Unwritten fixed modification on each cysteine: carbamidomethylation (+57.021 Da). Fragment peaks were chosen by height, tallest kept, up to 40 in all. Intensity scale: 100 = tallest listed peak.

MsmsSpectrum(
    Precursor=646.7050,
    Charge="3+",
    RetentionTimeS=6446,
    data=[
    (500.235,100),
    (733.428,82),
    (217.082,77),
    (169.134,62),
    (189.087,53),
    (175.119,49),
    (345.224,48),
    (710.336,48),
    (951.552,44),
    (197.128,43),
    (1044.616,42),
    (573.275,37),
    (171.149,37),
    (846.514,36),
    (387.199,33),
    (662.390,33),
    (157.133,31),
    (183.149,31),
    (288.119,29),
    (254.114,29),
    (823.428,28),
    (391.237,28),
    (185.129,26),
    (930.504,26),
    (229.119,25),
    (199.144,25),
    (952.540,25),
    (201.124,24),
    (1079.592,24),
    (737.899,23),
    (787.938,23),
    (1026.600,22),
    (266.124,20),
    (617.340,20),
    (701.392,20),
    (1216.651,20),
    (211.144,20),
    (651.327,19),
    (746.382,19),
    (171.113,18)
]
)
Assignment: VVPVPSSIDPTIAASIMLK (0.90)
Modifications: none
Backbone bonds with an ion: 6 of 18
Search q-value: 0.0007
Protein match: Probable quinone oxidoreductase (KK1_028210, A0A151S5F2)
Residues: 106-124
Neutral mass: 1937.093 Da
Peak labels: 391.237 is y3+; 662.390 is y6+; 733.428 is y7+; 846.514 is y8+; 1044.616 is y10+; 199.144 is b2+; 1026.600 is y10-H2O+; 171.149 is a2+; 500.235 is int PSSID

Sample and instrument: Sampled organism(s): Cajanus cajan. Digestion: trypsin. The measurements were made on Q Exactive HF.